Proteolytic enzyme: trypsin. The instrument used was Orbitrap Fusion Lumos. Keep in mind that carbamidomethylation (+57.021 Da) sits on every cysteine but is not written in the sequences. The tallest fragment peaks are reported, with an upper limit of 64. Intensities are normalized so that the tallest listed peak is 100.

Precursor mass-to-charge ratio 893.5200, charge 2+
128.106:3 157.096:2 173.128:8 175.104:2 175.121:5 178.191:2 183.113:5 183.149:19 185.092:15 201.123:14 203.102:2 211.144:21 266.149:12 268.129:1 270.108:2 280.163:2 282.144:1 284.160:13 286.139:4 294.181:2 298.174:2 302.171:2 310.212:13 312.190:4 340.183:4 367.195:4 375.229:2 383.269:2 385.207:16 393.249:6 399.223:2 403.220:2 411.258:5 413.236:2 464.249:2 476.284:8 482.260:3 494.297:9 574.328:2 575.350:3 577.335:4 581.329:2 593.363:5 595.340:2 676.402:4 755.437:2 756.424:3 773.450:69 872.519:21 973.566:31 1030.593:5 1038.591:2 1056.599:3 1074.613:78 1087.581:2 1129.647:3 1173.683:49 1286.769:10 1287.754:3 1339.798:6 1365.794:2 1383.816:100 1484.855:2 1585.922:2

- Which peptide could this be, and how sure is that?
  - VTTTPIVTTVPTVTTVR (very strong)

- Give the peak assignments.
  1383.816 is y13 | 1074.613 is y10 | 773.450 is y7 | 1173.683 is y11 | 973.566 is y9 | 872.519 is y8 | 211.144 is PI internal | 183.149 is PI-28 internal | 385.207 is b4-18 | 185.092 is TT-18 internal | 201.123 is b2 | 284.160 is b3-18 | 310.212 is PIV internal | 1286.769 is y12 | 173.128 is a2 | 476.284 is y4 | 411.258 is TPIV internal | 175.121 is y1 | 183.113 is b2-18 | 312.190 is TPI internal | 676.402 is y6 | 756.424 is y7-17 | 1056.599 is y10-18 | 575.350 is y5 | 482.260 is b5-18 | 1484.855 is y14 | 1365.794 is y13-18 | 203.102 is TT internal | 595.340 is b6-18 | 403.220 is b4 | 294.181 is TPI-18 internal | 375.229 is y3 | 413.236 is TTPI internal | 280.163 is TVP-18 internal | 1585.922 is y15 | 755.437 is y7-18 | 302.171 is b3 | 399.223 is TTVP internal | 298.174 is TVP internal

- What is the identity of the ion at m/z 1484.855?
  The ion observed at m/z 1484.855 is y14. It represents the last 14 residues (TPIVTTVPTVTTVR), charge 1+.

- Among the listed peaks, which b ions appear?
  b2, b3 and b4.